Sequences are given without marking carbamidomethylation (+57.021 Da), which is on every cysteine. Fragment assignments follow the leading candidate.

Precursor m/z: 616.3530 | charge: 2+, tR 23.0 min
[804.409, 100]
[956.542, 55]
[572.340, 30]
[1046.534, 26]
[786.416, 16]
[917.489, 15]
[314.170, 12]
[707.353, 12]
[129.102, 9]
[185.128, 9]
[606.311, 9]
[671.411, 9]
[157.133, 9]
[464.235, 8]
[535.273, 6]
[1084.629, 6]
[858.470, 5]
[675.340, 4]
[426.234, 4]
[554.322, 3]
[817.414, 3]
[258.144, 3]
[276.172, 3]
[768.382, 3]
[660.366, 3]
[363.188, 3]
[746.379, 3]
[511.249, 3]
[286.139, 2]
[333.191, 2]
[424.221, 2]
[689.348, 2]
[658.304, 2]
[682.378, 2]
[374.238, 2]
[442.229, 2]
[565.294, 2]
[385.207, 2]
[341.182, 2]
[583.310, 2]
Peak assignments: {"374.238": "y3", "572.340": "y5", "671.411": "y6", "956.542": "y9", "1084.629": "y10", "276.172": "b2", "333.191": "b3", "660.366": "b6", "858.470": "b8", "129.102": "y1-H2O", "258.144": "y2-NH3", "554.322": "y5-H2O", "385.207": "y7-NH3 2+", "286.139": "int. GLD", "426.234": "int. PTVQ"}
Best hit: FKGLDVPTVQK (high)
Molecular formula: C57H94N14O16; Theoretical neutral mass: 1230.6972 Da; Mass error: -4.7 ppm; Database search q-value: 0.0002; Source protein: Uncharacterized protein (CHLRE_06g272850v5, A8HVP7); Position in protein: 63-73; Taxon: Chlamydomonas reinhardtii; Precursor neutral mass: 1230.691 Da; Order not fixed by the main ion series: L4-D5, P7-T8, V9-K11

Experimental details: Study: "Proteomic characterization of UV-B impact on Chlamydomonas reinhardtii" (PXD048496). The sample was obtained from Chlamydomonas reinhardtii. Recorded for this sample: material: cells, membrane-enriched pellet; treatment: UV-B; time: 16 h; medium: High Salt Medium. The proteins underwent trypsin digestion. Instrument = Q Exactive HF.